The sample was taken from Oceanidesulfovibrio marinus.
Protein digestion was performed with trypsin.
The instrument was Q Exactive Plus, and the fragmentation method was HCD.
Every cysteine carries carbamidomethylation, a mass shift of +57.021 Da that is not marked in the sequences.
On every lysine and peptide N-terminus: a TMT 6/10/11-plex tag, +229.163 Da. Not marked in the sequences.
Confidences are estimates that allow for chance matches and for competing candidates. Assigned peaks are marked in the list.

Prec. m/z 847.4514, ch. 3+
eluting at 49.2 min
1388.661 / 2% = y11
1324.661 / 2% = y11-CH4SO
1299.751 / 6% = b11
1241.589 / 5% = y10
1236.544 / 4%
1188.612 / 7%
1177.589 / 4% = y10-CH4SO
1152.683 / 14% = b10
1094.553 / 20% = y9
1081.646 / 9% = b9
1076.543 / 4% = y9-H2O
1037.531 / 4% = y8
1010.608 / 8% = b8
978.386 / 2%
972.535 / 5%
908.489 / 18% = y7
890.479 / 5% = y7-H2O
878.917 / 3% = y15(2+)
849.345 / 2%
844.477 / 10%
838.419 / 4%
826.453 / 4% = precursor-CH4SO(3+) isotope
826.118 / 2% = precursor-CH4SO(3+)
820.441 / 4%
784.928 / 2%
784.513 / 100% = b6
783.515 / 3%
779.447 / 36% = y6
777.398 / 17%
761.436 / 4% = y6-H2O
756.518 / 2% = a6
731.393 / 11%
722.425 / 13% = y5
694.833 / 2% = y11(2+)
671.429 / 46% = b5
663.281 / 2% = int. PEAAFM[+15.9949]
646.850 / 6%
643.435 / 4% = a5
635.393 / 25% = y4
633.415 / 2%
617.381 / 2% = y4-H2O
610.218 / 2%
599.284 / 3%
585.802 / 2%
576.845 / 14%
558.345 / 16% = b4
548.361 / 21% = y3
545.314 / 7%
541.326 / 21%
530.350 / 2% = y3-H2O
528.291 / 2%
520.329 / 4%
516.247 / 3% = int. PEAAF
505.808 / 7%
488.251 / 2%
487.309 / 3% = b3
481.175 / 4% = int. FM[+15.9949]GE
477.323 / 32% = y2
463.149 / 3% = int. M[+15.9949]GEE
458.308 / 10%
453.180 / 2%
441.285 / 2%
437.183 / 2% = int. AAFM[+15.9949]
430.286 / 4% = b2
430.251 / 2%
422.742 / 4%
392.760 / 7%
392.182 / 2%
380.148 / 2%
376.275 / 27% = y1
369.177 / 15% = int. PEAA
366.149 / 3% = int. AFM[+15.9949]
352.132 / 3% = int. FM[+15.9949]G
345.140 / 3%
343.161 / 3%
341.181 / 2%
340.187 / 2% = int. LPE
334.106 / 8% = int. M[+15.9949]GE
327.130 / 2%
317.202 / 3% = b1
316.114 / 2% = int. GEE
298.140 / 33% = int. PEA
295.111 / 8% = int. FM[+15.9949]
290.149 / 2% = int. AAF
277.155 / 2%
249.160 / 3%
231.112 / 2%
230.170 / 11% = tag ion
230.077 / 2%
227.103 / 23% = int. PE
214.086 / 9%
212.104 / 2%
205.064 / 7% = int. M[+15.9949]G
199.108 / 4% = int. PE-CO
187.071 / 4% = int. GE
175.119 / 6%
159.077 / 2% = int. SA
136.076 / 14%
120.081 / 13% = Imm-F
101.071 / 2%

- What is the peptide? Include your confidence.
  SLGAILPEAAFM[+15.9949]GEEGSSATK
How sure: high

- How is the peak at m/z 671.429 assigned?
  m/z 671.429 is b5: the first 5 residues (SLGAI), charge 1+.

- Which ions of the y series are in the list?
  y1, y2, y3, y4, y5, y6, y7, y8, y9, y10, y11 and y15.